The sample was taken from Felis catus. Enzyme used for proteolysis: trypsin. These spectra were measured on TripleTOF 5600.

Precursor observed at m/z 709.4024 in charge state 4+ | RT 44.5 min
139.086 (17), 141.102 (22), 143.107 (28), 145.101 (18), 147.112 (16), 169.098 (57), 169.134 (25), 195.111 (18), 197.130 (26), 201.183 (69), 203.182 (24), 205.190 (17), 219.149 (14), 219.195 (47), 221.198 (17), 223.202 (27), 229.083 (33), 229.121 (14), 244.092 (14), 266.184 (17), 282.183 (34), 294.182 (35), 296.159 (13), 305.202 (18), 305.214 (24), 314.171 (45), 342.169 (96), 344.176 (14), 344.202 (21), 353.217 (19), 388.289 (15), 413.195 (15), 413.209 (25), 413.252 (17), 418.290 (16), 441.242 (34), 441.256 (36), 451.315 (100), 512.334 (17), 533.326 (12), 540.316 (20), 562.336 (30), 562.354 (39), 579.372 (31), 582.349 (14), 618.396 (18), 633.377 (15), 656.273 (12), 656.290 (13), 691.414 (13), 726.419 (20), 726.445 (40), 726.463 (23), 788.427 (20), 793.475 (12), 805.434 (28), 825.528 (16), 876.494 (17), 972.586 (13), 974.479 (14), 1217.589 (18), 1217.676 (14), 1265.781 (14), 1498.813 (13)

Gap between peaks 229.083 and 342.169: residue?
The spacing comes out at 113.086. That corresponds to leucine or isoleucine (L/I), residue mass 113.084.

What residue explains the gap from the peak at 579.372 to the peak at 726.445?
The spacing of 147.073 matches phenylalanine (F), whose residue mass is 147.068.

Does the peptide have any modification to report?
Yes. To be listed: acetylation on the N-terminus, an iTRAQ 8-plex tag on K8 and an iTRAQ 8-plex tag on K20.

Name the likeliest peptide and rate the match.
#1 (+42.01)-ADLANEEK(+304.21)PAIAPPVFVFQK(+304.21) (0.99)

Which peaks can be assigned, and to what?
229.083 -> b2; 282.183 -> internal-PAI; 294.182 -> internal-PPV; 305.214 -> intact tag; 314.171 -> a3; 342.169 -> b3; 413.209 -> b4; 451.315 -> y1; 562.354 -> y2-NH3; 579.372 -> y2; 633.377 -> y8(2+); 656.290 -> b6; 726.445 -> y3; 805.434 -> internal-NEEK(+304.21); 825.528 -> y4; 972.586 -> y5; 1265.781 -> y8; 1498.813 -> b11

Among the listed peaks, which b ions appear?
b2, b3, b4, b6 and b11.

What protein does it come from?
RanBD1 domain-containing protein (RANBP3, A0ABI7ZX70), residues 2 to 21.

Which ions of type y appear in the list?
y1, y2, y3, y4, y5 and y8.

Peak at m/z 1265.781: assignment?
What appears at m/z 1265.781 is y8, namely the last 8 residues (PPVFVFQK), charge 1+.